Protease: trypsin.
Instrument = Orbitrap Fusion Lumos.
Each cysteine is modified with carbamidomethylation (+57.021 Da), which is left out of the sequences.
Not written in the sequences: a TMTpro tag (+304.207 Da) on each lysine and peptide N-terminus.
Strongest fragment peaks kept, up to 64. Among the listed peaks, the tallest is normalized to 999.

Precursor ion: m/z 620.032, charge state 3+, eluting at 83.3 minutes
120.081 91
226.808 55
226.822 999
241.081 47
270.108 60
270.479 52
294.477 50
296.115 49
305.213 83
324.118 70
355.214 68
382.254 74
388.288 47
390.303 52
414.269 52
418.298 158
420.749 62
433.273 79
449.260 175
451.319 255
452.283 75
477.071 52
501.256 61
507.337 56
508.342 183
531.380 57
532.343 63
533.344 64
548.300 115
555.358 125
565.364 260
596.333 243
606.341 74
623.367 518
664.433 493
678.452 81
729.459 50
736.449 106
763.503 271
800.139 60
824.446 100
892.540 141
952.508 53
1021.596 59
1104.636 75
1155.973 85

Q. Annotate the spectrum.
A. y1 (451.319); y2 (508.342); y3 (623.367); y4 (736.449); y7^2+ (548.300); b1 (452.283); b2 (565.364); b3 (664.433); b4 (763.503); b5 (892.540); b6 (1021.596); y3-NH3 (606.341); b7-H2O (1104.636); F immonium (120.081); cleaved tag (305.213)

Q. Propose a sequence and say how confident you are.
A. FLVVEETIN[+0.9840]GK, almost certain, 99%

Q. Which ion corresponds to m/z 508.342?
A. m/z 508.342 is y2: the last 2 residues (GK), charge 1+.

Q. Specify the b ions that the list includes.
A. b1, b2, b3, b4, b5 and b6.

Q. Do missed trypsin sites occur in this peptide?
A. Zero missed sites.

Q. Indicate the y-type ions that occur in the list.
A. y1, y2, y3, y4 and y7.